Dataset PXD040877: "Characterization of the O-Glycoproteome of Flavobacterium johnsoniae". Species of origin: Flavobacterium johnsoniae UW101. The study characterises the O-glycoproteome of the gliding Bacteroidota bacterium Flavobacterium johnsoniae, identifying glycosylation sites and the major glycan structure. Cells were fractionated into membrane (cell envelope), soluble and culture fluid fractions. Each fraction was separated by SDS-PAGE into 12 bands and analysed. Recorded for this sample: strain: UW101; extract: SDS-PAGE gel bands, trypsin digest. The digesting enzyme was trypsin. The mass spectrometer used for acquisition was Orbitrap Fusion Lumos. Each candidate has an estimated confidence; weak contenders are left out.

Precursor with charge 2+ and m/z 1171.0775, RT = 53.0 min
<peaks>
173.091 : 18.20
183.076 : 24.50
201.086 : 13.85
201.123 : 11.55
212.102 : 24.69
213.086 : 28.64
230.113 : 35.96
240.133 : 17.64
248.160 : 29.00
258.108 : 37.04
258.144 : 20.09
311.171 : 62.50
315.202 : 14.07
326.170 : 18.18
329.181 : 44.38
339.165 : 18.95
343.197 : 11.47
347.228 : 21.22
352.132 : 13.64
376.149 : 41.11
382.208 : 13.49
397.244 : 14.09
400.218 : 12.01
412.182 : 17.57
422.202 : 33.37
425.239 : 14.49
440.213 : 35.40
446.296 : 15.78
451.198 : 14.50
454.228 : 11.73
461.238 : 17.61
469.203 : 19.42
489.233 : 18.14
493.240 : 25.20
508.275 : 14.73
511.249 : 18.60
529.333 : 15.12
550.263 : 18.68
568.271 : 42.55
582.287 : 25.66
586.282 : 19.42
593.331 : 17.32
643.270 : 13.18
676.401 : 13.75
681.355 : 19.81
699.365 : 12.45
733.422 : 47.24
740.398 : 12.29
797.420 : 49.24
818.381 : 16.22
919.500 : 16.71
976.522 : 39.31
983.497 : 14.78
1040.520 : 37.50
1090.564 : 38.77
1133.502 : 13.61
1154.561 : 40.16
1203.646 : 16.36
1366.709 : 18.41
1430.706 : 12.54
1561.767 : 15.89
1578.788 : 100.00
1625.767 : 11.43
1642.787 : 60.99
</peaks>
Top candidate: EAGVTAGLPDYINGWGFM[Oxidation]VVTK
Match confidence: secure
PTMs: oxidation on M18
Elemental formula: C107H161N25O32S
Calculated mass: 2340.1460 Da
Share of listed intensity explained: 72%
Bonds covered: 14 of 21
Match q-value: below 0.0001
Species: Flavobacterium johnsoniae
Precursor neutral mass: 2340.140 Da
Stretches of unproven order: E1-A2, V4-G7, P9-D10, Y11-I12, T21-K22
Peak assignments: 173.091 (a2+), 183.076 (b2-H2O+), 201.086 (b2+), 230.113 (a3+), 240.133 (internal-GVT-H2O), 248.160 (y2+), 258.108 (b3+), 258.144 (internal-GVT), 326.170 (internal-LPD), 329.181 (internal-AGVT), 339.165 (b4-H2O+), 343.197 (internal-TAGL), 347.228 (y3+), 352.132 (internal-GFM[Oxidation]), 376.149 (internal-PDY), 440.213 (b5-H2O+), 446.296 (y4+), 451.198 (internal-GFM[Oxidation]V), 489.233 (internal-LPDY), 511.249 (b6-H2O+), 529.333 (y5-CH4SO+), 568.271 (b7-H2O+), 586.282 (b7+), 593.331 (y5+), 676.401 (y6-CH4SO+), 681.355 (b8-H2O+), 699.365 (b8+), 733.422 (y7-CH4SO+), 740.398 (y6+), 797.420 (y7+), 919.500 (y8-CH4SO+), 976.522 (y9-CH4SO+), 983.497 (y8+), 1040.520 (y9+), 1090.564 (y10-CH4SO+), 1154.561 (y10+), 1203.646 (y11-CH4SO+), 1366.709 (y12-CH4SO+), 1430.706 (y12+), 1578.788 (y14-CH4SO+), 1625.767 (y14-NH3+), 1642.787 (y14+)